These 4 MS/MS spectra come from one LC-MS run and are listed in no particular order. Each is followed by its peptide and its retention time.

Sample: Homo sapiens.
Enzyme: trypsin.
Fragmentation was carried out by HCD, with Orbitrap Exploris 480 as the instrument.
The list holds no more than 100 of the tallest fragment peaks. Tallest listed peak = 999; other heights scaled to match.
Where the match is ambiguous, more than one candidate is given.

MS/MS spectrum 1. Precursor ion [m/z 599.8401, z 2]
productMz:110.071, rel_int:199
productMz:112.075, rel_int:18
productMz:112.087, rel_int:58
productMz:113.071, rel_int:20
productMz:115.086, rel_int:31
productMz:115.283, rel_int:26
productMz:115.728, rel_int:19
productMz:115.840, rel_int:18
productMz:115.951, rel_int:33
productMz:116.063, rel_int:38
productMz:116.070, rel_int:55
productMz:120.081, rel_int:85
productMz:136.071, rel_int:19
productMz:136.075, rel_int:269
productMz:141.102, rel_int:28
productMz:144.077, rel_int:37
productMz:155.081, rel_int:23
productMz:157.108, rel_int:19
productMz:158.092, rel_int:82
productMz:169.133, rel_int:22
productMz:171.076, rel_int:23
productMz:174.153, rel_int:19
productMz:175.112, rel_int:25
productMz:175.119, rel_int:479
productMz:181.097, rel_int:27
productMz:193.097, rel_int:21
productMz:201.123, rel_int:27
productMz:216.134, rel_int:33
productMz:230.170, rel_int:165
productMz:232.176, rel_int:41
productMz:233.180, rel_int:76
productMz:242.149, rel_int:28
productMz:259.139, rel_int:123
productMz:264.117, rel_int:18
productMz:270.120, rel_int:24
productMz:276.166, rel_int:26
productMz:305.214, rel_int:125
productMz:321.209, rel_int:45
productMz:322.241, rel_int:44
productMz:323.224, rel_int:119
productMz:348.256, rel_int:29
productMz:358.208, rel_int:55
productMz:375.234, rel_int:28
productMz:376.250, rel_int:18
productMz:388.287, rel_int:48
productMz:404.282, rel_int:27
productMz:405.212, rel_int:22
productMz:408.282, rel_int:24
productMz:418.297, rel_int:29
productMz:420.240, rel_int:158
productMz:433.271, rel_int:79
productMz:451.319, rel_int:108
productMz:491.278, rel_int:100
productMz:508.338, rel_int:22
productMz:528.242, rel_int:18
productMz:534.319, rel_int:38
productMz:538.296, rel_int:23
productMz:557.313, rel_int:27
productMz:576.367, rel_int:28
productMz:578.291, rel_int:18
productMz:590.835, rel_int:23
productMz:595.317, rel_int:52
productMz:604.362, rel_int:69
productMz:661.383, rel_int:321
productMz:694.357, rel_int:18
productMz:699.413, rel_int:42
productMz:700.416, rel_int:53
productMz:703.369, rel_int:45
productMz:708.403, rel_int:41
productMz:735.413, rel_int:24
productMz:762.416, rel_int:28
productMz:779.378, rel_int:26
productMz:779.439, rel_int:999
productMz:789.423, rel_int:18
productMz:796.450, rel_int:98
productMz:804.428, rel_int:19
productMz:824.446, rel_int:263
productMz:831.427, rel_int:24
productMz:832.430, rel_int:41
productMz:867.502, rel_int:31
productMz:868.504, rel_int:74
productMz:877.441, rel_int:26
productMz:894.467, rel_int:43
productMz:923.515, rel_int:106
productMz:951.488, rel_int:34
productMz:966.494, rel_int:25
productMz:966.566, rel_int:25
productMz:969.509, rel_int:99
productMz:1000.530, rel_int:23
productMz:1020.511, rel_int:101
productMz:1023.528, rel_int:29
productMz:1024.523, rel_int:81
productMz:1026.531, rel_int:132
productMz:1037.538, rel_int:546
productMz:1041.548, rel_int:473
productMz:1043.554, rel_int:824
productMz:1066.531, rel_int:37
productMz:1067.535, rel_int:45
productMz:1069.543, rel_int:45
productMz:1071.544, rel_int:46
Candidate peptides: {"(+304.21)-DALGYVTR": "99%"}
Labelled peaks:
779.439,y7
175.119,y1
661.383,b4
136.075,Y immonium
824.446,b5
420.240,b1
305.214,intact tag
259.139,y2-NH3
923.515,b6
491.278,b2
796.450,a5
158.092,y1-NH3
604.362,b3
112.087,R-NH3 immonium
358.208,y3-NH3
595.317,y5
708.403,y6
242.149,int(ALG)
375.234,y3
576.367,a3
762.416,y7-NH3
276.166,y2
590.835,parent-H2O++
538.296,y4
405.212,int(ALGY)
157.108,y1-H2O
578.291,y5-NH3
RT (min): 57.8

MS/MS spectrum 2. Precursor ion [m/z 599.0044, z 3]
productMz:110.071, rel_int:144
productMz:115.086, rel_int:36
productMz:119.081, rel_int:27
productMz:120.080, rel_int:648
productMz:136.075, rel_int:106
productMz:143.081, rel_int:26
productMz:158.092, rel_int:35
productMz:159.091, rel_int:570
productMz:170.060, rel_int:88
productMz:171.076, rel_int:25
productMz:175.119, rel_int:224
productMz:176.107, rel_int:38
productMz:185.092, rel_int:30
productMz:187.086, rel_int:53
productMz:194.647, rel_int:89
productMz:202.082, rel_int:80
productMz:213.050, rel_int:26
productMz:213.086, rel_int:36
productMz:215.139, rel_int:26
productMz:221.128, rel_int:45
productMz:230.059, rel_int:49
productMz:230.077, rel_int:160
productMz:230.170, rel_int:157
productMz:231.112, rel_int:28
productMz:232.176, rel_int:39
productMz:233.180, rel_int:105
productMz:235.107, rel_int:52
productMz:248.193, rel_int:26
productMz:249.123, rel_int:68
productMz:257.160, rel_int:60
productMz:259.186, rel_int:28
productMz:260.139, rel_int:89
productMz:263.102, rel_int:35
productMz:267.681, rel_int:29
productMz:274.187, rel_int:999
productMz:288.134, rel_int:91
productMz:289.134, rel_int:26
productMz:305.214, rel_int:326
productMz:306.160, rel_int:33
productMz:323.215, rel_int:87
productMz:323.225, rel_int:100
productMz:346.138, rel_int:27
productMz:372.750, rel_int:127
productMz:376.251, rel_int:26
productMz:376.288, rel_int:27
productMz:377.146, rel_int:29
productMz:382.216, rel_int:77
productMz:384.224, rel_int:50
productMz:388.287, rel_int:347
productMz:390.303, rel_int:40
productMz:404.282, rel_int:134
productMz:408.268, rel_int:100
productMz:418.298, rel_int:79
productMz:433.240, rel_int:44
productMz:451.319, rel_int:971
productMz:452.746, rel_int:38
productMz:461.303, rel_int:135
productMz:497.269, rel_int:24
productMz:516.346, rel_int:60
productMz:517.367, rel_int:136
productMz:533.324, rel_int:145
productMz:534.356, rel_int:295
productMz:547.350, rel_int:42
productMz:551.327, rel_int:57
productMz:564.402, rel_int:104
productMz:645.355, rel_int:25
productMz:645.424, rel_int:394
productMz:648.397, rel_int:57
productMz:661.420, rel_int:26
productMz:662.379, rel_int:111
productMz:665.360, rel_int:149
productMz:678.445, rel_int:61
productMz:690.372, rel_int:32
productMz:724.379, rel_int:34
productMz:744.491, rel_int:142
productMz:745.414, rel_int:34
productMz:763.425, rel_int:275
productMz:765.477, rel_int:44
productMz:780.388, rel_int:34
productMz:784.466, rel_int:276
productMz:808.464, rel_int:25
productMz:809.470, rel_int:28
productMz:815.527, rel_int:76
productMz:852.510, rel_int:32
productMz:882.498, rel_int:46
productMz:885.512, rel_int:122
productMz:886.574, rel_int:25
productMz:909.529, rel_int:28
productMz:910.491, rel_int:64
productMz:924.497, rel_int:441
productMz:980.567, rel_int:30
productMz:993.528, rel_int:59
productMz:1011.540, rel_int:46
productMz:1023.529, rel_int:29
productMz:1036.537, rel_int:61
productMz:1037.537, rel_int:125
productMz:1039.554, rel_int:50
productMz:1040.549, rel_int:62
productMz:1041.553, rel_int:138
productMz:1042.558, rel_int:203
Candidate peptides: {"TK(+304.21)NDFTWFK(+304.21)": "99%"}
Labelled peaks:
451.319,y1
120.080,F immonium
159.091,W immonium
305.214,intact tag
534.356,b2
784.466,y3
763.425,b4
885.512,y4
662.379,int(K(+304.21)ND)
382.216,b4++
910.491,b5
516.346,b2-H2O
993.528,b6-H2O
648.397,b3
384.224,y3-NH3++
1011.540,b6
882.498,a5
745.414,b4-H2O
267.681,b2++
377.146,int(NDF)
497.269,b6-H2O++
RT (min): 75.2

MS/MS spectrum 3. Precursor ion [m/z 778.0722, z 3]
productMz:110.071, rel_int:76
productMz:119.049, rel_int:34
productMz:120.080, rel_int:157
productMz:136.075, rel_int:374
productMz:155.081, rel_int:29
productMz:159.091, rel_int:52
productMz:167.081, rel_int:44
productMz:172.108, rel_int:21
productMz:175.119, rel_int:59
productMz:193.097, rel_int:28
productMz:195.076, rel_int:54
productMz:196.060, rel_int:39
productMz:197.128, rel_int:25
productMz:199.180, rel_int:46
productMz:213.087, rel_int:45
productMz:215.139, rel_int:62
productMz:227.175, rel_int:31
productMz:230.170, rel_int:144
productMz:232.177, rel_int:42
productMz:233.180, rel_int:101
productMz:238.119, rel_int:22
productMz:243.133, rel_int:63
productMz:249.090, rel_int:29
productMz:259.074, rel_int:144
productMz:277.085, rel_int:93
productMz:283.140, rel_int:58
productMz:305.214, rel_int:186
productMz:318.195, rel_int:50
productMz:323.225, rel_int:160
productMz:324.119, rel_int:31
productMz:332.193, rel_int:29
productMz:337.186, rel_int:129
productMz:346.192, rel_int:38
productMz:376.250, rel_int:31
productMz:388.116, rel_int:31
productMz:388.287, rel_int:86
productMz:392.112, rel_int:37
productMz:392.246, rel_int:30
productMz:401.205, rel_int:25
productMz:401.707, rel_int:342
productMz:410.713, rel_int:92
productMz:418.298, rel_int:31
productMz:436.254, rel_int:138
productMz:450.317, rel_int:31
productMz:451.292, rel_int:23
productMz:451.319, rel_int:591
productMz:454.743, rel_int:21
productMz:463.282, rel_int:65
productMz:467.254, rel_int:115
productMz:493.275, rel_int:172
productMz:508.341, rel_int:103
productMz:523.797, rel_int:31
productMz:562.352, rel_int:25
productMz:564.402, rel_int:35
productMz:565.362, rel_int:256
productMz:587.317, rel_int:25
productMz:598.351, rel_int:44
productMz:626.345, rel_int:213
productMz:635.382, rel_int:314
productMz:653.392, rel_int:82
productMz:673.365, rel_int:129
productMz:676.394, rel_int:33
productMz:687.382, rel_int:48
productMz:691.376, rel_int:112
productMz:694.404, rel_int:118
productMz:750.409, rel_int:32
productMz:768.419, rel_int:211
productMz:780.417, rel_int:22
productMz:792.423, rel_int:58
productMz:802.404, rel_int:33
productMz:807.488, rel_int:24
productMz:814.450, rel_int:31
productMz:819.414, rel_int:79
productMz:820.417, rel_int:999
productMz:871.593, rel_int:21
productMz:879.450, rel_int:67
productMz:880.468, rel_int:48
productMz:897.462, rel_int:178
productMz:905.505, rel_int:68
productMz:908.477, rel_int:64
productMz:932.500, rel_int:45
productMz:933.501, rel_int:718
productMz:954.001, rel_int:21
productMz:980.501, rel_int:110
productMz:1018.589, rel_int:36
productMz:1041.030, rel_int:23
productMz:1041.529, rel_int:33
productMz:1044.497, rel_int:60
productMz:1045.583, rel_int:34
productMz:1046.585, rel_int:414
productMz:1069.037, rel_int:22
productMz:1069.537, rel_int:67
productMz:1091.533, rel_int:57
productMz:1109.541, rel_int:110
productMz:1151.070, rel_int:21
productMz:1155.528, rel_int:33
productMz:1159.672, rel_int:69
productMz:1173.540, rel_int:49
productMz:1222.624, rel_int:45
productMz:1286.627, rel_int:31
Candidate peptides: {"(+304.21)-MGPTELLIEM(+15.99)EDW(+15.99)K(+304.21)": "90%"}
Labelled peaks:
820.417,b5
933.501,b6
451.319,y1
1046.585,b7
635.382,y2-H2O
768.419,y3
305.214,intact tag
897.462,y4
493.275,b2
259.074,int(EM(+15.99)-H2O)
436.254,b1
673.365,b4-H2O
691.376,b4
1109.541,y6-CH4SO
980.501,y5-CH4SO
277.085,int(EM(+15.99))
653.392,y2
1159.672,b8
905.505,a6
879.450,y4-H2O
243.133,int(EL)
215.139,int(EL-CO)
1044.497,y5
792.423,a5
159.091,W immonium
1173.540,y6
199.180,int(LL-CO)
1222.624,y7-CH4SO
392.112,int(M(+15.99)ED)
1018.589,a7
802.404,b5-H2O
1155.528,y6-H2O
750.409,y3-H2O
227.175,int(LL)
1286.627,y7
249.090,int(EM(+15.99)-CO)
155.081,int(GP)
RT (min): 97.2

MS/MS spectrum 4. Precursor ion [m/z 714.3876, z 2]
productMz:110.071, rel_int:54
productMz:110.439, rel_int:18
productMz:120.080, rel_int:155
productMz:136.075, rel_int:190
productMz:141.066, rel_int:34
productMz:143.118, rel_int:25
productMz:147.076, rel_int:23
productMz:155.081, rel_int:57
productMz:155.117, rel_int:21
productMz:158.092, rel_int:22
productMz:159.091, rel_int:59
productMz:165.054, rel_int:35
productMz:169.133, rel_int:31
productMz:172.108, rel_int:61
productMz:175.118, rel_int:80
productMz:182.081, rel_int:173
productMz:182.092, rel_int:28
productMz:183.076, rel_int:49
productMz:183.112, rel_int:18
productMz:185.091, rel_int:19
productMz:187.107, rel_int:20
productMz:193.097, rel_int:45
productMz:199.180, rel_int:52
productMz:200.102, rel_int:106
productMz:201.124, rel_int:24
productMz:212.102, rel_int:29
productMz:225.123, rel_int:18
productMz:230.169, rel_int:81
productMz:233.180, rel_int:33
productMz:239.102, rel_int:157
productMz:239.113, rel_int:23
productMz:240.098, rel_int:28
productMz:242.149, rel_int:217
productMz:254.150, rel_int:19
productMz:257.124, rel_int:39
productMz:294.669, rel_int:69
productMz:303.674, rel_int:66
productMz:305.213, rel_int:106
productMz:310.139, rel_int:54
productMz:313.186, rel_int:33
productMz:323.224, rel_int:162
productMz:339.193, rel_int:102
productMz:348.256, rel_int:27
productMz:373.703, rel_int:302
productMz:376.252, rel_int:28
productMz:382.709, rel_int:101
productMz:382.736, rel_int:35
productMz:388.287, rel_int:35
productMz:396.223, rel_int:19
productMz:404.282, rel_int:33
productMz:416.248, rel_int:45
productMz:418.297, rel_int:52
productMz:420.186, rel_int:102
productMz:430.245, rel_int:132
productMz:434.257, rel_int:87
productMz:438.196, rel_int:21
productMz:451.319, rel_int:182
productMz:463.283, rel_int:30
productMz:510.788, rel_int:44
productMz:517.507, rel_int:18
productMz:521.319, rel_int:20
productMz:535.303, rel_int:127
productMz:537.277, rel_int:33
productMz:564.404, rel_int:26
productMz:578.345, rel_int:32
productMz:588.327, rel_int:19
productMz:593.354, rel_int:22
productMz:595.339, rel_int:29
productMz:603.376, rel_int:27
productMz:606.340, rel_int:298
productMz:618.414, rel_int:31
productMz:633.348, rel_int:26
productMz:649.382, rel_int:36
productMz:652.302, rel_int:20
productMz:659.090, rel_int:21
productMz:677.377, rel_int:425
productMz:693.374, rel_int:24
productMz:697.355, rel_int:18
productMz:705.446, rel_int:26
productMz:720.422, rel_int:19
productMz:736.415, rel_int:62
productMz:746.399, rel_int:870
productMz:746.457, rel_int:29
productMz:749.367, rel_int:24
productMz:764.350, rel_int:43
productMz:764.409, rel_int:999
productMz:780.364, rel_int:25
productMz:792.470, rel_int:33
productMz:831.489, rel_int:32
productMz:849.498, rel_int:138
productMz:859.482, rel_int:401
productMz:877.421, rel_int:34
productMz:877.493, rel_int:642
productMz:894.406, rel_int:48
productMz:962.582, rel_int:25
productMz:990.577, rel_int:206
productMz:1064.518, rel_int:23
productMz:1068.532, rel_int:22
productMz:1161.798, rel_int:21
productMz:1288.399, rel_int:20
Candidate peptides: {"(+304.21)-ETAASLLQAGY": "99%"}
Labelled peaks:
764.409,b5
746.399,b5-H2O
877.493,b6
677.377,b4
859.482,b6-H2O
606.340,b3
242.149,int(LQ)
990.577,b7
136.075,Y immonium
182.081,y1
239.102,y2
849.498,a6
535.303,b2
305.213,intact tag
200.102,int(QA)
420.186,y4-H2O
434.257,b1
736.415,a5
172.108,int(QA-CO)
310.139,y3
257.124,int(QAG)
649.382,a4
313.186,int(LQA)
578.345,a3
962.582,a7
201.124,int(SL)
438.196,y4
588.327,b3-H2O
183.112,int(SL-H2O)
RT (min): 91.4